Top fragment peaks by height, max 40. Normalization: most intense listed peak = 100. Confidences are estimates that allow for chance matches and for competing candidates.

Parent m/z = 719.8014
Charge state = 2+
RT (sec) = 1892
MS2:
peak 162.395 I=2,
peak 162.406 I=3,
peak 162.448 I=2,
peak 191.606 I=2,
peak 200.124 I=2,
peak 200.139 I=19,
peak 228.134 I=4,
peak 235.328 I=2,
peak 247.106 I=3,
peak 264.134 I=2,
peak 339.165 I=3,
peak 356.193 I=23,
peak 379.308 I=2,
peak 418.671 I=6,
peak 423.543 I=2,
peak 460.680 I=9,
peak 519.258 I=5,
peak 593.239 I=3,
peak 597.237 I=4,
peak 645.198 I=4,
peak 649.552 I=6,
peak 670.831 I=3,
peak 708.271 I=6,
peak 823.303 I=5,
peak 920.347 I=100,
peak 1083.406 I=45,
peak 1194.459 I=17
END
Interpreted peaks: 200.139 is a2, 228.134 is b2, 339.165 is b3-NH3, 356.193 is b3, 460.680 is y8++, 519.258 is b4, 593.239 is y5, 597.237 is y10-H2O++, 645.198 is int. PDDSDD, 708.271 is y6, 823.303 is y7, 920.347 is y8, 1083.406 is y9, 1194.459 is y10-NH3
Top candidate: NLQYPDDSDDEK (very high)
Calculated monoisotopic mass: 1437.5896 Da
Mass error: -0.9 ppm
Share of listed intensity explained: 87%
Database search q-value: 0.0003
Order not shown by the fragments: N1-L2, S8-K12

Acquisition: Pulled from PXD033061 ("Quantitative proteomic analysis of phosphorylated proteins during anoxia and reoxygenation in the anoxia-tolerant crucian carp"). This one is from Carassius carassius. Conditions of this sample: material: brain; extract: phosphopeptides (TiO2 enrichment). Peptides were produced with trypsin as the protease. Data were collected on Q Exactive.